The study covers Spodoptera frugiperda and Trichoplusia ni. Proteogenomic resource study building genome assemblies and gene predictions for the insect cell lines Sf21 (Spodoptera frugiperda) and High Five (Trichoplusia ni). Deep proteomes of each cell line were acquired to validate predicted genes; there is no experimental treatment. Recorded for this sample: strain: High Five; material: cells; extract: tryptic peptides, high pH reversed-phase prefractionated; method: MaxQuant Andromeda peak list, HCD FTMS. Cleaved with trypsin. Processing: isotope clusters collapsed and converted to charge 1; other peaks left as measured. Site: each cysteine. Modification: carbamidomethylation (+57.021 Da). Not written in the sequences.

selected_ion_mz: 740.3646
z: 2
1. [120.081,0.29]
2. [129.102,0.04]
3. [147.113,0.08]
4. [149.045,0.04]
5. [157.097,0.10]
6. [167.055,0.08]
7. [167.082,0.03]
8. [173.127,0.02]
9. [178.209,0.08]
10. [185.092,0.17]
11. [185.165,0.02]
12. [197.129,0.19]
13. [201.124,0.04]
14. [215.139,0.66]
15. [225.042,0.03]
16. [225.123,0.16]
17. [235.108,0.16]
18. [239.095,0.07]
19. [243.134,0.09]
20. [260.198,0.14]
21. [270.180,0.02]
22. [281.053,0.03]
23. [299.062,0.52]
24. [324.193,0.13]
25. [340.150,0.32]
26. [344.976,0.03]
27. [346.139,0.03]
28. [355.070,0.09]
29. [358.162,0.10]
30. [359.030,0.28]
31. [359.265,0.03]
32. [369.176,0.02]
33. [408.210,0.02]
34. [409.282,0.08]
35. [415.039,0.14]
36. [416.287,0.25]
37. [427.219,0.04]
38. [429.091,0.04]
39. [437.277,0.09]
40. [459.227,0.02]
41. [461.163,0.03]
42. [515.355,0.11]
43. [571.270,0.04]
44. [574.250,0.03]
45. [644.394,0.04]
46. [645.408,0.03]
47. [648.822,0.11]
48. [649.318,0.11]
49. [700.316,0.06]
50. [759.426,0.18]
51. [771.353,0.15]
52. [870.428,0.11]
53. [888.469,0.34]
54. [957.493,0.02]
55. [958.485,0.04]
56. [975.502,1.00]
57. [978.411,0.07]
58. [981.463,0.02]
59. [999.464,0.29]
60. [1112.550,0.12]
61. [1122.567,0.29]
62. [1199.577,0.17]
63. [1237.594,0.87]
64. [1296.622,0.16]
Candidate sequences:
* EIDFSEDEVGVLK | firm
Modifications: none
Precursor mass error: +0.4 ppm
Intensity explained: 58%
Backbone bonds with an ion: 11 of 12
From protein: Protein SHQ1 homolog (LOC113495037, A0A7E5VMJ3)
Location: 213-225
Peaks accounted for: 147.11 [y1 +K] | 260.20 [y2 +L] | 359.27 [y3 +V] | 416.29 [y4 +G] | 515.36 [y5 +V] | 644.39 [y6 +E] | 759.43 [y7 +D] | 888.47 [y8 +E] | 975.50 [y9 +S] | 1122.57 [y10 +F] | 1237.59 [y11 +D] | 243.13 [b2 +EI] | 358.16 [b3 +D] | 129.10 [y1-H2O] | 957.49 [y9-H2O] | 225.12 [b2-H2O] | 340.15 [b3-H2O] | 574.25 [b5-H2O] | 215.14 [a2] | 157.10 [int VG] | 235.11 [int FS] | 270.18 [int GVL] | 120.08 [Imm-F]